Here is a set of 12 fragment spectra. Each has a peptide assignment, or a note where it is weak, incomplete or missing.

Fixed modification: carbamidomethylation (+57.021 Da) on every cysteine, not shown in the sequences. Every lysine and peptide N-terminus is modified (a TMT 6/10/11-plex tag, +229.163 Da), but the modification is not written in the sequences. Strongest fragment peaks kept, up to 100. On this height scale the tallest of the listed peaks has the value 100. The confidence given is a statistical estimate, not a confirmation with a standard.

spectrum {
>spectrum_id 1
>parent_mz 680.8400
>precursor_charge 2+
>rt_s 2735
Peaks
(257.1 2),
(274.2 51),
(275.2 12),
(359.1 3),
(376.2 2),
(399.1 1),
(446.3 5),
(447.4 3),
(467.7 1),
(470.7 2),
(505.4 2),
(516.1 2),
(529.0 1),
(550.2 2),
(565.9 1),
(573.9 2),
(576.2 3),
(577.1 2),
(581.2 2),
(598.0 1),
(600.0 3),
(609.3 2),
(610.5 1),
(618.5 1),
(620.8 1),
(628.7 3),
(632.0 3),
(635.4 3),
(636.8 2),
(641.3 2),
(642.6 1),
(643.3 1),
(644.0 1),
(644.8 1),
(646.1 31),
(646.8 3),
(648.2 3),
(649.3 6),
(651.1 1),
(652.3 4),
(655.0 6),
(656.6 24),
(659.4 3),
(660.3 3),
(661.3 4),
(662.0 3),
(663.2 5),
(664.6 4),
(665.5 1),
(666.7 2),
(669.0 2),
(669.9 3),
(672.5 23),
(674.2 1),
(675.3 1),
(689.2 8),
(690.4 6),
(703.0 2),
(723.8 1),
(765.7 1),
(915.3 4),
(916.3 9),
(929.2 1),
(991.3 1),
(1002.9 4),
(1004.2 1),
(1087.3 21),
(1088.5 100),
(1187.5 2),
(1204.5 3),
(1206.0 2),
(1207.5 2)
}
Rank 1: EGCIPEGDVR (probable, 95%)
Elemental formula: C53[13C]4H94N15[15N]O20S; Precursor error: -0.1 ppm; Precursor neutral mass: 1359.665 Da
Assigned peaks: 274.2 (y2), 1087.3 (b8), 689.2 (b4), 446.3 (y4), 661.3 (a4), 915.3 (b6), 359.1 (b1), 576.2 (b3)

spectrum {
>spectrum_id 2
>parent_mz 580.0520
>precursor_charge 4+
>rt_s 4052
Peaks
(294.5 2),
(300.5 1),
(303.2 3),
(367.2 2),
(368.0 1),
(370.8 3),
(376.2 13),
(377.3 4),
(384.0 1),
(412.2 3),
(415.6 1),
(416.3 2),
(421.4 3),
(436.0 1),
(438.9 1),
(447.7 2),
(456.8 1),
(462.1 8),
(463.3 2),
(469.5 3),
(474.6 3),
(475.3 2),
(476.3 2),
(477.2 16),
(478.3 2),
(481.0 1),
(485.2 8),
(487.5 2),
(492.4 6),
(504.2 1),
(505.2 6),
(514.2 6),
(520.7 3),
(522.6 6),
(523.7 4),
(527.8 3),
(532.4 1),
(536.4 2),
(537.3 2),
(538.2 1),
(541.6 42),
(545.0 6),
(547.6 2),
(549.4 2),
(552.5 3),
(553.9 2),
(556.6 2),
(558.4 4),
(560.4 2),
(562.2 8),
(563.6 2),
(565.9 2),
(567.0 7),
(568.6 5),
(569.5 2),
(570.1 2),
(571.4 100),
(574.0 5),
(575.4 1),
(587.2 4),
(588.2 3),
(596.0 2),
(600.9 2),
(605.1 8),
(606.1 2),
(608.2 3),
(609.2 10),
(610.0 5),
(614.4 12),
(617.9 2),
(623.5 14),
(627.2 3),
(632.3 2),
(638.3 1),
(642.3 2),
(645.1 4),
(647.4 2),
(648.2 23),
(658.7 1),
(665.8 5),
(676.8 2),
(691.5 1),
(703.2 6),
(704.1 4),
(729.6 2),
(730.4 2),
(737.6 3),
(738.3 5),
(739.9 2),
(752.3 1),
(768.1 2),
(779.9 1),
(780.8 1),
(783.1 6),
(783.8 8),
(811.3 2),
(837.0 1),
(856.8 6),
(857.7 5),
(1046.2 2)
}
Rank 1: HPYLTQLYCCFQTK (secure, 99%)
Elemental formula: C100[13C]8H163N23[15N]2O27S2; Precursor error: -0.5 ppm; Precursor neutral mass: 2316.179 Da
Assigned peaks: 541.6 (b7²⁺), 477.2 (y2), 623.5 (b8²⁺), 376.2 (y1), 614.4 (b8-H2O²⁺), 609.2 (b3-H2O or y7-H2O²⁺), 783.8 (b10²⁺), 605.1 (y3), 377.3 (y1 isotope), 627.2 (b3), 606.1 (y3 isotope), 478.3 (y2 isotope), 367.2 (b1)

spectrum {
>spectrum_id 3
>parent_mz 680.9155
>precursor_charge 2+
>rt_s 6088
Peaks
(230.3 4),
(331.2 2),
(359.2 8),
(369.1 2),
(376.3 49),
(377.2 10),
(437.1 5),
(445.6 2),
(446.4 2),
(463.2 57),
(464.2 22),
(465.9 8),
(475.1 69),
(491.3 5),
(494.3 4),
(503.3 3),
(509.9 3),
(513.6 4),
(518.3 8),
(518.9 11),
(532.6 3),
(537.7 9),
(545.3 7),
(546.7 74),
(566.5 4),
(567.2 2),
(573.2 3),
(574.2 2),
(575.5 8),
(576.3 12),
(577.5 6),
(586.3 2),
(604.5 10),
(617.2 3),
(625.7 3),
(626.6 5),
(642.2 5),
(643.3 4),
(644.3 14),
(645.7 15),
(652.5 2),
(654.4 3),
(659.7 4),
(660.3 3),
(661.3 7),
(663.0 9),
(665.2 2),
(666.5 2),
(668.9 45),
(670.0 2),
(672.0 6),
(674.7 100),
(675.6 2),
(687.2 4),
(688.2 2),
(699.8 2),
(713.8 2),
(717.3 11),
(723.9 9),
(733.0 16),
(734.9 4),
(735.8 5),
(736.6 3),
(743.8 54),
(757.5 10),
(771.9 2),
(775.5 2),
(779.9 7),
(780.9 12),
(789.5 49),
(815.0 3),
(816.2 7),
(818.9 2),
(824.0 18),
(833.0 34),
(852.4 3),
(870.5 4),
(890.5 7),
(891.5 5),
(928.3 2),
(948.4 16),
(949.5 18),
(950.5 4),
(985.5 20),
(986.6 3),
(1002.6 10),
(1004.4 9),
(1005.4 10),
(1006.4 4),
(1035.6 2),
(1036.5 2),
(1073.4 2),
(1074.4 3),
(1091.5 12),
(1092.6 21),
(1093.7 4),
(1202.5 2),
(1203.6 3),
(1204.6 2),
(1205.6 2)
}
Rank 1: EWVIIDK (probable, 90%)
Elemental formula: C59[13C]8H107N11[15N]2O16; Precursor error: -0.2 ppm; Precursor neutral mass: 1359.816 Da
Assigned peaks: 376.3 (y1), 985.5 (b6), 644.3 (b3), 717.3 (y4), 1002.6 (y6), 757.5 (b4), 377.2 (y1 isotope), 604.5 (y3), 545.3 (b2), 491.3 (y2), 870.5 (b5), 986.6 (b6 isotope), 852.4 (b5-H2O), 586.3 (y3-H2O), 331.2 (a1)

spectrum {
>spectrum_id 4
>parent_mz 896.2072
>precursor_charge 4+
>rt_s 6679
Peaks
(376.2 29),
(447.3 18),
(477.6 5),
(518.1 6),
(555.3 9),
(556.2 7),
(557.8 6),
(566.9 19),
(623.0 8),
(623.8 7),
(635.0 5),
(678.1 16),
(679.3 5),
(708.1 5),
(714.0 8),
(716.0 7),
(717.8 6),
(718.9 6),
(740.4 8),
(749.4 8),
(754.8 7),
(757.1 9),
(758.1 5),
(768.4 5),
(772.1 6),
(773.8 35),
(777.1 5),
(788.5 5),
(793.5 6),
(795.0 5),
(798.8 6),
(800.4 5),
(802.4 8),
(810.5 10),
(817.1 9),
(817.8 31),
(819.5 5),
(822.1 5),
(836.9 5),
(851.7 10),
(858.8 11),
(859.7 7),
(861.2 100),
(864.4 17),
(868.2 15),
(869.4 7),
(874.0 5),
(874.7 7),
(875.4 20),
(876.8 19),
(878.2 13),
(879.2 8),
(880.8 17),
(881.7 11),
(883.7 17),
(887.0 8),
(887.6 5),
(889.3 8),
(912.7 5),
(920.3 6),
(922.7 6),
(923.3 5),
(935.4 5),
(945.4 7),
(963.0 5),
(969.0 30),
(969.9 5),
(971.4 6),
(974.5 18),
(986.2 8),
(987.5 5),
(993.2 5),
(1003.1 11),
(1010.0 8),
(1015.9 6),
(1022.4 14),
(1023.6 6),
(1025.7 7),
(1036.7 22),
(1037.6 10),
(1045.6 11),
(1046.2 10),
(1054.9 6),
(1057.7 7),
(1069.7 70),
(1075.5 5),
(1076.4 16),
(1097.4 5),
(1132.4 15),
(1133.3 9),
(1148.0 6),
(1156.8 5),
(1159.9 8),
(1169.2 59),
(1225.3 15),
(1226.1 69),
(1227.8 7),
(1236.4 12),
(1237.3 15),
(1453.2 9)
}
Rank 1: SYAEIEQTITLDHSEGFSVLPDELCAAK (probable, 90%)
Elemental formula: C152[13C]8H251N35[15N]2O53S; Precursor error: -0.4 ppm; Precursor neutral mass: 3580.800 Da
Assigned peaks: 1169.2 (b19²⁺), 773.8 (y19³⁺), 376.2 (y1), 566.9 (y8²⁺), 447.3 (y2), 974.5 (b15²⁺), 678.1 (y4), 1076.4 (b17²⁺), 1132.4 (y8), 1022.4 (a7), 1453.2 (b24²⁺), 1133.3 (y8 isotope), 920.3 (y6), 793.5 (b5), 679.3 (y4 isotope)

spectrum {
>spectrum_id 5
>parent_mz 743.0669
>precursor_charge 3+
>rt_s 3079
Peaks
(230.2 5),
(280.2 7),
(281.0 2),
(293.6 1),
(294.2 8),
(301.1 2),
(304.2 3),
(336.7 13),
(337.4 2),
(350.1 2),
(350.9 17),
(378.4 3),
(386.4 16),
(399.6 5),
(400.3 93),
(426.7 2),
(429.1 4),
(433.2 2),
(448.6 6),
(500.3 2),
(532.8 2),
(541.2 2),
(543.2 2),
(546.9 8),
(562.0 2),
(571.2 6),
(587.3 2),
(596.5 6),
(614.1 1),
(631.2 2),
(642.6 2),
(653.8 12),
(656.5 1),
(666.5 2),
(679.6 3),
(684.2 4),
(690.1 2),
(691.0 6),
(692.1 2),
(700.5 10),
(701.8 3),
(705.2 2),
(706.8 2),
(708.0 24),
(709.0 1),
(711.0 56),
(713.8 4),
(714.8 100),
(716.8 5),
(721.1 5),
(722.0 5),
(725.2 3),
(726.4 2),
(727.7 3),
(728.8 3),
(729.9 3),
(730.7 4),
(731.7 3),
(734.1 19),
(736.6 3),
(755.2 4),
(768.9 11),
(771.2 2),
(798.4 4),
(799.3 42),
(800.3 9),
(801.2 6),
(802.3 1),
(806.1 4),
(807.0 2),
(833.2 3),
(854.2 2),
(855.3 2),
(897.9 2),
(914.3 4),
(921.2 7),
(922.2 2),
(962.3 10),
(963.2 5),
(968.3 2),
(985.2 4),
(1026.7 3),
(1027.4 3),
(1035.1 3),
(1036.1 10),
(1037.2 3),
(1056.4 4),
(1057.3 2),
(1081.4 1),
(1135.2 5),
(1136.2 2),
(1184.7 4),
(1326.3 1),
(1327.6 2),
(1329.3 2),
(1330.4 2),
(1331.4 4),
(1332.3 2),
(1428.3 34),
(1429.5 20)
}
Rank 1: KLVPPVVDDDEEEER (secure, 99%)
Elemental formula: C91[13C]8H161N21[15N]2O34; Precursor error: +0.1 ppm; Precursor neutral mass: 2226.179 Da
Assigned peaks: 714.8 (y12²⁺), 400.3 (b3²⁺), 711.0 (b9²⁺), 799.3 (b3), 1428.3 (y12), 1429.5 (y12 isotope), 350.9 (b2²⁺), 653.8 (b8²⁺), 768.9 (b10²⁺), 962.3 (b13²⁺), 1036.1 (y8), 700.5 (b2), 800.3 (b3 isotope), 294.2 (b1²⁺), 921.2 (y7), 691.0 (y5), 1135.2 (y9), 806.1 (y6), 1331.4 (y11), 833.2 (b11²⁺), 1037.2 (y8 isotope), 922.2 (y7 isotope), 692.1 (y5 isotope), 1332.3 (y11 isotope), 807.0 (y6 isotope), 1136.2 (y9 isotope)

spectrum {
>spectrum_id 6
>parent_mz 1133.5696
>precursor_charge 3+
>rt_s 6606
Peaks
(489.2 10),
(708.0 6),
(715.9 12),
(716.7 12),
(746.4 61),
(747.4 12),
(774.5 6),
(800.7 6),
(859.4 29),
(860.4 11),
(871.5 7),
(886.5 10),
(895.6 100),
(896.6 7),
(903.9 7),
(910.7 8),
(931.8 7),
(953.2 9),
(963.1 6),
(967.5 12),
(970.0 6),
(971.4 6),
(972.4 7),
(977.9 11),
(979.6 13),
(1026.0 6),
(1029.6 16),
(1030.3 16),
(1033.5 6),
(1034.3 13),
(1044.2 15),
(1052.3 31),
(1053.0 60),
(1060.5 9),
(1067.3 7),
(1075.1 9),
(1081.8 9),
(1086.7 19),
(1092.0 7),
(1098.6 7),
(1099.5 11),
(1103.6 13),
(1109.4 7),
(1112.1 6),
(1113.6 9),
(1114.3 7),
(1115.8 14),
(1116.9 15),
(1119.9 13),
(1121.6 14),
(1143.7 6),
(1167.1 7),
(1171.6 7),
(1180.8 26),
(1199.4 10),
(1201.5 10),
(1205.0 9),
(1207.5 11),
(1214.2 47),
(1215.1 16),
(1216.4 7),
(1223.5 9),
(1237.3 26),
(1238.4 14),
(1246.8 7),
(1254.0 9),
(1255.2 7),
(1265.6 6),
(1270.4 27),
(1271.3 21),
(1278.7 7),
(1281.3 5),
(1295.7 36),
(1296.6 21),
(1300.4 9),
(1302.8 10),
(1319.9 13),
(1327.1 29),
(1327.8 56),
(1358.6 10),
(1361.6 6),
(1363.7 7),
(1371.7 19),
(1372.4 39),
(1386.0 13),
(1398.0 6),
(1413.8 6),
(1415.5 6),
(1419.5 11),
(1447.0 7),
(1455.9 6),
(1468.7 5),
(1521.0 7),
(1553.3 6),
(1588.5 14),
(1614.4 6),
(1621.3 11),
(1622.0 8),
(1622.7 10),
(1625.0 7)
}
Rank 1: EFCENLSADCRENVIMTQILPCIK (secure, 99%)
Elemental formula: C139[13C]8H242N36[15N]2O45S4; Precursor error: -1.1 ppm; Precursor neutral mass: 3397.687 Da
Assigned peaks: 746.4 (y4), 1053.0 (y15²⁺), 1214.2 (b18²⁺), 1295.7 (b9), 859.4 (y5), 1327.1 (b20²⁺), 1296.6 (b9 isotope), 1034.3 (b15²⁺), 747.4 (y4 isotope), 1099.5 (b16²⁺), 977.9 (b14²⁺), 860.4 (y5 isotope), 1201.5 (y8), 489.2 (y2), 1302.8 (y20²⁺), 1205.0 (b18-H2O²⁺), 1109.4 (b7), 1521.0 (y23²⁺), 1455.9 (b22²⁺)

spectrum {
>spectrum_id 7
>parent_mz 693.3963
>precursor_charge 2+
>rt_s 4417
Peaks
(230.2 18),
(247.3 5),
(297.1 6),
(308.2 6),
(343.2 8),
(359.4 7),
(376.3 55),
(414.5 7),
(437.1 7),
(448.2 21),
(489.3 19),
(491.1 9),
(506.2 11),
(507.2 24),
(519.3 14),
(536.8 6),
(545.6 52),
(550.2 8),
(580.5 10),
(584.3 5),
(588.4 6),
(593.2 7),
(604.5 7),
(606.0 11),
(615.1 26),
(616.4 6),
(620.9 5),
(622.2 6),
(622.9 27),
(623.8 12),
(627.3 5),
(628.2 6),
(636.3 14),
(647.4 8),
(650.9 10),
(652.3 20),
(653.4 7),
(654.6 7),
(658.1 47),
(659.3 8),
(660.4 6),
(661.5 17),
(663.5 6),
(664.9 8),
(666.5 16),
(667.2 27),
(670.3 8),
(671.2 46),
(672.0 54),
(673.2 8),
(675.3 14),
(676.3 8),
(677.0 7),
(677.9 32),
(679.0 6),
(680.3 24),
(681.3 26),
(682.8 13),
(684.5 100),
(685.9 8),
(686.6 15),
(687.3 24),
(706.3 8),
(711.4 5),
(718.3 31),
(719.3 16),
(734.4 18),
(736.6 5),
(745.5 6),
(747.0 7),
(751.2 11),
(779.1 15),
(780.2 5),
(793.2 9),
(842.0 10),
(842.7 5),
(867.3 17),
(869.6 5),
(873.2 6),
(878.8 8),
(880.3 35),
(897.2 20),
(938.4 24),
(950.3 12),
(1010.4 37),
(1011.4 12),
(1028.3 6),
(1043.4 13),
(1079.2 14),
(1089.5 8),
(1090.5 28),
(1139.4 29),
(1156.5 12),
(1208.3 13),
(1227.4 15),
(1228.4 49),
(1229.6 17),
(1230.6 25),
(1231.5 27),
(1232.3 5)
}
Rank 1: IYSLSCGK (favoured, 75%)
Precursor neutral mass: 1384.778 Da
Assigned peaks: 684.5 (parent-H2O²⁺), 376.3 (y1), 1010.4 (b7), 880.3 (y6), 680.3 (y4), 1043.4 (y7), 1011.4 (b7 isotope), 506.2 (b2), 793.2 (y5 or b5), 706.3 (b4), 343.2 (b1)

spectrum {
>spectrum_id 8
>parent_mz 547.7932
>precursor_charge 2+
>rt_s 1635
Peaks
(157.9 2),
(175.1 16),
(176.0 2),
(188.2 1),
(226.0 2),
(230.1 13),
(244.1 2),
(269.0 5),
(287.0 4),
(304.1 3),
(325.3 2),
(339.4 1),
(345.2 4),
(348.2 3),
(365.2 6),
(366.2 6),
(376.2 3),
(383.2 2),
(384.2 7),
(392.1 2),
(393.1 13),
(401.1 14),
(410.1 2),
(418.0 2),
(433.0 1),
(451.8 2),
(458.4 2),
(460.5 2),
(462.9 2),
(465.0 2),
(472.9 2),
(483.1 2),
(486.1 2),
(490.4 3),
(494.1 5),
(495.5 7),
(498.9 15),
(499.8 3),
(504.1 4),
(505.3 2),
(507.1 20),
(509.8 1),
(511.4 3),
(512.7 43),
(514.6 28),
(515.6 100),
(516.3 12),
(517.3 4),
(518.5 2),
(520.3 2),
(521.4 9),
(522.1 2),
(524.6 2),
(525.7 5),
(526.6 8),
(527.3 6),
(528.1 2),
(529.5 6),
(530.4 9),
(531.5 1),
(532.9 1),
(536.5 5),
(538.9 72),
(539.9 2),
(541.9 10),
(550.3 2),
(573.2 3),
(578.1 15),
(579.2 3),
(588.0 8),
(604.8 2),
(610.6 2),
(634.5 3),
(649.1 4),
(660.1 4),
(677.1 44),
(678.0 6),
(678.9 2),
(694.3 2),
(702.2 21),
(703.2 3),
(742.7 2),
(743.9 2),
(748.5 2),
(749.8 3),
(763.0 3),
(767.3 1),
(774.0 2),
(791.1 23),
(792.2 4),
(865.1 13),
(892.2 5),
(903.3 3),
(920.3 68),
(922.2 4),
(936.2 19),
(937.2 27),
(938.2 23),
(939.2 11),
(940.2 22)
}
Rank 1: YNAVNER (secure, 98%)
Elemental formula: C44[13C]4H76N13[15N]O15; Precursor error: -0.1 ppm; Precursor neutral mass: 1093.572 Da
Assigned peaks: 538.9 (parent-H2O²⁺), 920.3 (b6), 677.1 (b4), 702.2 (y6), 507.1 (b2), 175.1 (y1), 578.1 (b3), 401.1 (y3-NH3), 393.1 (b1), 588.0 (y5), 365.2 (a1), 678.0 (b4 isotope), 287.0 (y2-NH3), 660.1 (b4-NH3), 703.2 (y6 isotope), 903.3 (b6-NH3), 304.1 (y2), 579.2 (b3 isotope), 418.0 (y3)

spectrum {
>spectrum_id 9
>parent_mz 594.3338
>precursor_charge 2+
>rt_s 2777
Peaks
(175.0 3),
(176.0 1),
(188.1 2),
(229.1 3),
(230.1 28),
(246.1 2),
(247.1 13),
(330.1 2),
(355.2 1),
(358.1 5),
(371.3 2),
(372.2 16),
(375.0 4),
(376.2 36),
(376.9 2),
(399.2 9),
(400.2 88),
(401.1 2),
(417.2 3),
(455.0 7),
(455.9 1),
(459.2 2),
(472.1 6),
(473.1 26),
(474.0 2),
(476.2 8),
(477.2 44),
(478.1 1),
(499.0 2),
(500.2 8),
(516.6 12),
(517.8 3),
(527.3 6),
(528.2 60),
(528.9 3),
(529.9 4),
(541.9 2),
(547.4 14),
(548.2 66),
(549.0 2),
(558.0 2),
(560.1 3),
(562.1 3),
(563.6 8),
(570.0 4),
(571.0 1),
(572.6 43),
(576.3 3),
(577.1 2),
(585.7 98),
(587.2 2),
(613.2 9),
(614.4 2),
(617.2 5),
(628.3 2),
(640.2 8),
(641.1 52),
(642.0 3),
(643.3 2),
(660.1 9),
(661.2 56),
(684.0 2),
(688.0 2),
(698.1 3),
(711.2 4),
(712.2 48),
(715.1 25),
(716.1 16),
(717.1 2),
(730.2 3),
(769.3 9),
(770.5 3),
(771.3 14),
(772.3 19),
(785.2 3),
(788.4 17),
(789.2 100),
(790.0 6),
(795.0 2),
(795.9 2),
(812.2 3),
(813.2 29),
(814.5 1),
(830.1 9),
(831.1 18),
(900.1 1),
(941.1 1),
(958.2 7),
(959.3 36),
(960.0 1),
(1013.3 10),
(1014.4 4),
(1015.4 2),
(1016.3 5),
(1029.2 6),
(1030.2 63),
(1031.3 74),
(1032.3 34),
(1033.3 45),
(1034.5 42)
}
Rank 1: QDSGVPSLR (favoured, 80%)
Precursor neutral mass: 1186.653 Da
Assigned peaks: 813.2 (b6), 473.1 (b2), 715.1 (y7), 1013.3 (b8), 830.1 (y8), 472.1 (y4), 617.2 (b4), 1014.4 (b8 isotope), 375.0 (y3), 785.2 (a6), 175.0 (y1), 812.2 (y8-H2O), 560.1 (b3), 628.3 (y6), 330.1 (a1), 474.0 (b2 isotope)

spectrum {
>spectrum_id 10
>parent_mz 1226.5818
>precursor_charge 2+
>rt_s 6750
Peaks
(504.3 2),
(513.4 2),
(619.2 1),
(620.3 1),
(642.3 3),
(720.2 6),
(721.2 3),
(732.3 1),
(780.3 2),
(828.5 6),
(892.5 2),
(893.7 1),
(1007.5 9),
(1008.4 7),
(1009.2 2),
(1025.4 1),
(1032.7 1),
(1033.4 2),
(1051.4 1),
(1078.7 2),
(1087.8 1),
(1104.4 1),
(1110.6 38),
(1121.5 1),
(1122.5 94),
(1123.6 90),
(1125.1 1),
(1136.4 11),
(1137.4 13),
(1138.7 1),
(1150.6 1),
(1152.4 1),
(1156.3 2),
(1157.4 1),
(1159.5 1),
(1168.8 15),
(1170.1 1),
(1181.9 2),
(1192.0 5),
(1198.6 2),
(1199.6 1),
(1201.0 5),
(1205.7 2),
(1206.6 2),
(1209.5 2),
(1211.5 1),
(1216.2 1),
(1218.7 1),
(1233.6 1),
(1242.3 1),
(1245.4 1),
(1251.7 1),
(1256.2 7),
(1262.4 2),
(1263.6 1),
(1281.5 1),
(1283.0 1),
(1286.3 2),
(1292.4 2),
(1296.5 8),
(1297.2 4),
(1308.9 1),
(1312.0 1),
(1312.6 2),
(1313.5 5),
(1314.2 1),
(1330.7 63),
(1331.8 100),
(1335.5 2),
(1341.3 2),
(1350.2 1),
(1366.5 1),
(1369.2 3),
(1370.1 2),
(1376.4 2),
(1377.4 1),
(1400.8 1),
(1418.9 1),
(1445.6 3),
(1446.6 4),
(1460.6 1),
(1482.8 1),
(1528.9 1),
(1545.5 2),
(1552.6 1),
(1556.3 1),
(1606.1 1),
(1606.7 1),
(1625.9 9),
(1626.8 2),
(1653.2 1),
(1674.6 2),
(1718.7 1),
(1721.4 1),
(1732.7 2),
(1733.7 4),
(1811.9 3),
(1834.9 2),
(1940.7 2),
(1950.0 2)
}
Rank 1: EFLCLDDPPGPFDSLEESR (probable, 90%)
Elemental formula: C105[13C]4H163N24[15N]O37S; Precursor error: +1.0 ppm; Precursor neutral mass: 2451.149 Da
Assigned peaks: 1122.5 (b7), 1330.7 (y12), 1136.4 (y10), 1007.5 (b6), 1008.4 (b6 isotope), 828.5 (y15-H2O²⁺), 720.2 (y6), 1313.5 (y12-NH3), 1445.6 (y13), 721.2 (y6 isotope)

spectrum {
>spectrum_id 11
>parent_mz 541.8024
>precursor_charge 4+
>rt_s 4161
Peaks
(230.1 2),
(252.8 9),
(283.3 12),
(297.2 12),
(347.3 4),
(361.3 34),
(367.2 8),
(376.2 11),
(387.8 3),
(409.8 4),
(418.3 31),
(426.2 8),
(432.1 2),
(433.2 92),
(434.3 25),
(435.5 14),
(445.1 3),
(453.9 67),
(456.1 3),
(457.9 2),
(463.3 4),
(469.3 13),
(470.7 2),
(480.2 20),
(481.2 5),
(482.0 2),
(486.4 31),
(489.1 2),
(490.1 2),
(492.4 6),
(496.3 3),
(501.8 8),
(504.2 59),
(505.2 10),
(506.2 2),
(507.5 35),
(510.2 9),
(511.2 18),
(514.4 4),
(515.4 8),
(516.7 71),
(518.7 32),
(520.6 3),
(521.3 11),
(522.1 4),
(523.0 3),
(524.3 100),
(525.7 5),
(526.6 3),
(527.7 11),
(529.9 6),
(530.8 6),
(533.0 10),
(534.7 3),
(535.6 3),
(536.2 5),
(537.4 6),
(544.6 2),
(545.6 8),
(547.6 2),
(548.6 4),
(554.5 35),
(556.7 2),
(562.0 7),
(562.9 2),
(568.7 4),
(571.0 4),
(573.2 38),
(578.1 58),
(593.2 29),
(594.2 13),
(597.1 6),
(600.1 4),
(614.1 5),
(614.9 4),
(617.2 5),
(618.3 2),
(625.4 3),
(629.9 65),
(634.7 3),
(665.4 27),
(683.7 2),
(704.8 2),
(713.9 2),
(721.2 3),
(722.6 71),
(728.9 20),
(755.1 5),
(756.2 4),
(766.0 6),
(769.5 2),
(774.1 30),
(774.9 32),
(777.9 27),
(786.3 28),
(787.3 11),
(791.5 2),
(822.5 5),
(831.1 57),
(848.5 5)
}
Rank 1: HIIQNALAHCCLAGK (secure, 99%)
Elemental formula: C88[13C]8H160N26[15N]2O24S2; Precursor error: -0.3 ppm; Precursor neutral mass: 2163.180 Da
Assigned peaks: 433.2 (y2), 516.7 (b11³⁺), 722.6 (y11²⁺), 453.9 (b6²⁺), 629.9 (y9²⁺), 504.2 (y3), 578.1 (b13³⁺), 831.1 (b12²⁺), 573.2 (y8²⁺), 554.5 (b12³⁺), 361.3 (b4²⁺), 774.9 (b11²⁺), 418.3 (b5²⁺), 593.2 (b3), 786.3 (y12²⁺), 665.4 (y10²⁺), 434.3 (y2 isotope), 480.2 (b2), 469.3 (y6²⁺), 594.2 (b3 isotope), 297.2 (b3²⁺), 376.2 (y1), 505.2 (y3 isotope), 252.8 (y3²⁺), 510.2 (b7²⁺), 367.2 (b1), 481.2 (b2 isotope)

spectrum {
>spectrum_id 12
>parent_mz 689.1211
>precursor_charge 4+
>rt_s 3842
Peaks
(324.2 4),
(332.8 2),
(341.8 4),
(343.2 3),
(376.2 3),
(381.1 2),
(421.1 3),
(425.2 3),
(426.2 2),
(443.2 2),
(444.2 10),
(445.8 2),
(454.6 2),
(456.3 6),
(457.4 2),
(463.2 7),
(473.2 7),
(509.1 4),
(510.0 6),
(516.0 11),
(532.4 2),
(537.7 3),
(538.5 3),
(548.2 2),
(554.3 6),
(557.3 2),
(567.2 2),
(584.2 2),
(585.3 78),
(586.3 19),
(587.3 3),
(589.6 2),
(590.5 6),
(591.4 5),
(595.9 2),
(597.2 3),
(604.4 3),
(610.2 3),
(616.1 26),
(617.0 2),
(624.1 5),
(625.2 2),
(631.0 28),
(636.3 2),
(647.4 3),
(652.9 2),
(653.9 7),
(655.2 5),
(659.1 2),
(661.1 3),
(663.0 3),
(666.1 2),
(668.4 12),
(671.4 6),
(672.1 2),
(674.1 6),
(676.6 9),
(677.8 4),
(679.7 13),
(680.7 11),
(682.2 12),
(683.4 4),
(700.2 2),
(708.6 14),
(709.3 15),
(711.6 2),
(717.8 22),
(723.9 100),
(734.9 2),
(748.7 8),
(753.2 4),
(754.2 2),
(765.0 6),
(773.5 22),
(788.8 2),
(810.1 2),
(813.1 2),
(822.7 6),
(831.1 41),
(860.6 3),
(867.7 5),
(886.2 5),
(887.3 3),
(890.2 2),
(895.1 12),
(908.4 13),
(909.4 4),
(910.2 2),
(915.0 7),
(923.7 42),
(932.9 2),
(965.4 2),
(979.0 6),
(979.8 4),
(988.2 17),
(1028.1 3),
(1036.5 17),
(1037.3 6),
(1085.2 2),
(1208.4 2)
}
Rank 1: ILEPPEGQDEGVWKYEHLR (secure, 99%)
Elemental formula: C120[13C]8H195N29[15N]2O36; Precursor error: -1.3 ppm; Precursor neutral mass: 2752.455 Da
Assigned peaks: 723.9 (y16³⁺), 585.3 (b3), 923.7 (y13²⁺), 831.1 (y11²⁺), 631.0 (y7²⁺), 616.1 (y13³⁺), 773.5 (y10²⁺), 586.3 (b3 isotope), 1036.5 (y15²⁺), 988.2 (y14²⁺), 709.3 (y9²⁺), 908.4 (b6), 895.1 (y12²⁺), 682.2 (b4), 516.0 (y10³⁺), 456.3 (b2), 909.4 (b6 isotope), 683.4 (b4 isotope), 425.2 (y3), 343.2 (b1), 965.4 (b7), 1208.4 (b9), 457.4 (b2 isotope)

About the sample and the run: Sample source (organism): Mus musculus. The peptides result from digestion with trypsin. The method of fragmentation was CID. Expect fragment mass errors of up to 0.5 m/z.